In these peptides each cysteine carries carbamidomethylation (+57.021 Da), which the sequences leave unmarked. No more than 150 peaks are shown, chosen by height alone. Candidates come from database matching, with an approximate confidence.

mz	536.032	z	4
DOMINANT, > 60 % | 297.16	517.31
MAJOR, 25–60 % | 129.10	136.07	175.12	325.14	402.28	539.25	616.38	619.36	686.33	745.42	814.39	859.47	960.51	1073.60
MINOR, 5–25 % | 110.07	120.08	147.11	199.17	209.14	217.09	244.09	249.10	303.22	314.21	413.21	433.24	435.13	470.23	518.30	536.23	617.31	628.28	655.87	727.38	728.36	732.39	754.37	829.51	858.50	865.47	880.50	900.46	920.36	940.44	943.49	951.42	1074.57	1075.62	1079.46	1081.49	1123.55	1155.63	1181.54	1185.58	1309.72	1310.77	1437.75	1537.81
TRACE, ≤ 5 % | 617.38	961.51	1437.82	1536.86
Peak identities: y4 517.31, y5 616.38, y8 960.51, y7 859.47, y3 402.28, y1 175.12, b9-18 814.39, y9 1073.60, b4-17 325.14, y6 745.42, b8-18 686.33, b7-18 539.25, b5 413.21, immonium F 120.08, b15-18^2 754.37, NE internal 244.09, immonium H 110.07, y2 303.22, VLT internal 314.21, y16^2 900.46, y8-17 943.49, y10-17 1155.63, y11 1309.72, y8+i 961.51, y5+i 617.38
Candidate: QGGVASGFQHVLTNEVDVKR
Assignment confidence: 99%
Next best: none
Modified residues: none; Elemental formula: C92H149N29O30; Monoisotopic mass: 2140.1025 Da; Explained intensity: 51%; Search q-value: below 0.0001; Residues the ladder does not order: Q1-V4, S6-Q9, H10-V11

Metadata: Taxonomy: Cyprinus carpio. Conditions of this sample: material: skin mucus; treatment: Ichthyophthirius multifiliis exposure by cohabitation; time: 1 day post-exposure; group: exposed 1 day. Digestion of the proteins employed trypsin. The peptides were measured on TripleTOF 5600.